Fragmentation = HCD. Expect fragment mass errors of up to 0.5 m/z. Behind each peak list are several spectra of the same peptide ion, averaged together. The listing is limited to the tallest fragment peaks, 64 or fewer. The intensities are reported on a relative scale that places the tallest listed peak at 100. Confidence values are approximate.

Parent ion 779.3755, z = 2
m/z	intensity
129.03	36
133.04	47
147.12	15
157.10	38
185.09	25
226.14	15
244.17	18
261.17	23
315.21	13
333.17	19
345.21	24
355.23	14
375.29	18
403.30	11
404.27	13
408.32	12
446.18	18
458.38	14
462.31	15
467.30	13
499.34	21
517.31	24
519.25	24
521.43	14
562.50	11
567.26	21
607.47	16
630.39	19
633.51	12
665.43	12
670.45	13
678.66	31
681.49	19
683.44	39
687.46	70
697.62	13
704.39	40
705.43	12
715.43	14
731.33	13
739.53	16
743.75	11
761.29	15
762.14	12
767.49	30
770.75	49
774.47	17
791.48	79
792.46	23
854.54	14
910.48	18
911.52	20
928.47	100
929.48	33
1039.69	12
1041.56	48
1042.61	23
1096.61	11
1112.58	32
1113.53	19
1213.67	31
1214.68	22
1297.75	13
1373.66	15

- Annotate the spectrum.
  - y1 +K, 147.12
- y2 +N, 261.17
- y3 +N, 375.29
- y4 +S, 462.31
- y5 +G, 519.25
- y7 +GQ, 704.39
- y8 +S, 791.48
- y9 +H, 928.47
- y10 +L, 1041.56
- y10(2+), 521.43
- y11 +A, 1112.58
- y12 +T, 1213.67
- y12(2+), 607.47
- y13 +C(+57.02), 1373.66
- y13(2+), 687.46
- b2 +AL, 185.09
- b3 +C(+57.02), 345.21
- b4 +T, 446.18
- b5 +A, 517.31
- b6 +L, 630.39
- b7 +H, 767.49
- b8 +S, 854.54
- b9 +G, 911.52
- b10 +Q, 1039.69
- b11 +G, 1096.61
- b13 +SN, 1297.75
- y2-NH3, 244.17
- y9-H2O, 910.48
- b5-H2O, 499.34
- a2, 157.10
- prec-H2O(2+), 770.75
- y7 iso1, 705.43
- y8 iso1, 792.46
- y9 iso1, 929.48
- y10 iso1, 1042.61
- y11 iso1, 1113.53
- y12 iso1, 1214.68

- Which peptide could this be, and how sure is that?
  ALC(+57.02)TALHSGQGSNNK
P(correct): 99%

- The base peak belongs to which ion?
  m/z 928.47 is identified as y9, representing the last 9 residues (HSGQGSNNK), charge 1+.

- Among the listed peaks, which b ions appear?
  b2, b3, b4, b5, b6, b7, b8, b9, b10, b11 and b13.

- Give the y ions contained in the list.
  y1, y2, y3, y4, y5, y7, y8, y9, y10, y11, y12 and y13.

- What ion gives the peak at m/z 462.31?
  m/z 462.31 is due to y4, that is, the last 4 residues (SNNK), charge 1+.